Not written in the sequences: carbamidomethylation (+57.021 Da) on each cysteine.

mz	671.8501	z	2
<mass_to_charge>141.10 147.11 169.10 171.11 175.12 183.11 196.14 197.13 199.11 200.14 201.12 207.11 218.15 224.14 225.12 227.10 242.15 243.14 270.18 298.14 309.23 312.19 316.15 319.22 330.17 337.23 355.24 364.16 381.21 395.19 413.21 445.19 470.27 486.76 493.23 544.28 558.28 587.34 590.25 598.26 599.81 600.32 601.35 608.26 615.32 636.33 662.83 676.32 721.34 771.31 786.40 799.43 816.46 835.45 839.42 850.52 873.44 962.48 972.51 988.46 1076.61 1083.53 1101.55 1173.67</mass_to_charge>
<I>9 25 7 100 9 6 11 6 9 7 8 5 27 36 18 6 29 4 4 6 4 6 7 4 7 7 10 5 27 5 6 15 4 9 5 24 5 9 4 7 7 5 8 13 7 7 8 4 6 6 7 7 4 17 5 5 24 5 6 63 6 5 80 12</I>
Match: (ac)-AKIDSLEYYAK
Est. probability: 85%
Other contenders: none
Elemental formula: C62H95N13O20
Precursor mass error: +3.0 ppm
Share of listed intensity explained: 57%
Bonds covered: 9 of 10
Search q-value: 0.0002
Protein match: Apolipophorin protein (I, G1UIS8)
Residues: 1075-1085
Peak identities:
mz,ion
147.11,y1
218.15,y2
381.21,y3
544.28,y4
786.40,y6
873.44,y7
988.46,y8
1101.55,y9
615.32,y10++
242.15,b2
355.24,b3
470.27,b4
799.43,b7
962.48,b8
200.14,y2-H2O
201.12,y2-NH3
1083.53,y9-H2O
224.14,b2-H2O
225.12,b2-NH3
337.23,b3-H2O
243.14,internal-LE
298.14,internal-IDS-H2O
316.15,internal-IDS
330.17,internal-SLE
445.19,internal-DSLE
493.23,internal-SLEY

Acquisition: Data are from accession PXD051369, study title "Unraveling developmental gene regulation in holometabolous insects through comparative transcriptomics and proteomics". The specimen is from Bombyx mori. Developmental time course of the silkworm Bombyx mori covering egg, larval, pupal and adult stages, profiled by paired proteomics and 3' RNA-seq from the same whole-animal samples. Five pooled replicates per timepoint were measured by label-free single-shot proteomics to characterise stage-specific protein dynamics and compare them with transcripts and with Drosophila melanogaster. Experimental condition: material: whole animal; time: pupa, day 3 post-pupation; stage: pupa. Enzyme: trypsin. Fragmentation by HCD; spectra measured on Orbitrap Exploris 480.